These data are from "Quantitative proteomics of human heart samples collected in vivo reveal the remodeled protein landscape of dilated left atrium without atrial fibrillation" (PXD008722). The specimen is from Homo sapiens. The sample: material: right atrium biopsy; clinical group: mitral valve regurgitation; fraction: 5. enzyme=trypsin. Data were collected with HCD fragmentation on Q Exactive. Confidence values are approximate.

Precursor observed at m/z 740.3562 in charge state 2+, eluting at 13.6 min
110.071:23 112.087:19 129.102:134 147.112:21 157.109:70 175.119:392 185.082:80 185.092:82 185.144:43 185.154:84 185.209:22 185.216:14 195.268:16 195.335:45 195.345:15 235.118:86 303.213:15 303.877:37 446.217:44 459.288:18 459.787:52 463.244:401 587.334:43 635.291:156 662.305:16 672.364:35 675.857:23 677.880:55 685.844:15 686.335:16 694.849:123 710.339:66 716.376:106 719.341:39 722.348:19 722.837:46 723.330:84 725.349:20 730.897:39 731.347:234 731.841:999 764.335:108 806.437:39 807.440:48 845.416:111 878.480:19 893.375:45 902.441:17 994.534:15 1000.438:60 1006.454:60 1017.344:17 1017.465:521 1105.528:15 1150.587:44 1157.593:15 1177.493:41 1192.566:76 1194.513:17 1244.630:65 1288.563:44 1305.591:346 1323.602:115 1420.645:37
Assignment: RMSVIEEGDC[+57.0215]KR
Confidence: 99%
Alternative assignments: none
Calculated monoisotopic mass: 1478.6970 Da; Mass error: +0.6 ppm; Backbone bonds with an ion: 11 of 11; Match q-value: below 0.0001; Protein: Glycogen phosphorylase, brain form (PYGB, P11216); Species: Homo sapiens; Neutral mass: 1478.698 Da; Order taken from the database: none
Annotated peaks:
m/z 112.087: imm(R-NH3)
m/z 157.109: y1-H2O
m/z 175.119: y1
m/z 303.213: y2
m/z 446.217: y3-NH3
m/z 463.244: y3
m/z 587.334: b5
m/z 635.291: y5
m/z 662.305: y11^2
m/z 716.376: b6
m/z 731.347: parent-H2O^2
m/z 731.841: parent-NH3^2
m/z 764.335: y6
m/z 845.416: b7
m/z 893.375: y7
m/z 902.441: b8
m/z 1000.438: b9-NH3
m/z 1006.454: y8
m/z 1017.465: b9
m/z 1105.528: y9
m/z 1177.493: b10
m/z 1192.566: y10
m/z 1288.563: b11-NH3
m/z 1305.591: b11
m/z 1323.602: y11